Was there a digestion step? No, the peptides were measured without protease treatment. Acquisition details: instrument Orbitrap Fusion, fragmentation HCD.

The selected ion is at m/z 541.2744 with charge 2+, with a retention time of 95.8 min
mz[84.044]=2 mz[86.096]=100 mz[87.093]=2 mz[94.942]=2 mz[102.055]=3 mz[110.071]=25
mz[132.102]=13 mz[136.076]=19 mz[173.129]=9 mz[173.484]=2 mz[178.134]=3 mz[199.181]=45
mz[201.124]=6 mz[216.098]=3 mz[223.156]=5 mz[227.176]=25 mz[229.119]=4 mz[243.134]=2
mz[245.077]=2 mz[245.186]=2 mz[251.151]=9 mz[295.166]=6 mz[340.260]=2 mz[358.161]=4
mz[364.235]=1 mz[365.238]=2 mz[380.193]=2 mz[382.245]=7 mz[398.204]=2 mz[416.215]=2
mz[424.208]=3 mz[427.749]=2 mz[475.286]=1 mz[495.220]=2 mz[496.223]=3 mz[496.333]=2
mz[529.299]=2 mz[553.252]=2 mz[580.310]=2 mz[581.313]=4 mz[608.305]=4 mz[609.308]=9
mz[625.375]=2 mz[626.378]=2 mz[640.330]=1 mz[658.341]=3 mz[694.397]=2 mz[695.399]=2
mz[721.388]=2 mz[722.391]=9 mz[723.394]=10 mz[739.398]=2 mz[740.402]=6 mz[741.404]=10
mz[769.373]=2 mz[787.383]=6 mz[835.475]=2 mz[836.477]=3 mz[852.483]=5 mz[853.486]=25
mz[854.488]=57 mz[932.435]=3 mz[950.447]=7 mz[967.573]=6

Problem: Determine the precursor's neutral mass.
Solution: Taking the proton mass 1.00728 off the m/z and then multiplying by 2 gives 1080.534 Da.

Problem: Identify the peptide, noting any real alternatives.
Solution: {"SLSQLEEYL": "near certain"}

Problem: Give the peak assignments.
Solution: 84.044: imm E-H2O, 86.096: imm L/I, 102.055: imm E, 132.102: y1, 136.076: imm Y, 173.129: a2, 201.124: b2, 295.166: y2, 398.204: b4-H2O, 416.215: b4, 424.208: y3, 529.299: b5, 553.252: y4, 640.330: b6-H2O, 658.341: b6, 769.373: b7-H2O, 787.383: b7, 932.435: b8-H2O, 950.447: b8
Probable co-eluting peptide: LIIDEIHLL, 2+, precursor 539.83. Ions: 227.176: b2, 245.186: y2, 340.260: b3, 382.245: y3, 739.398: y6, 852.483: y7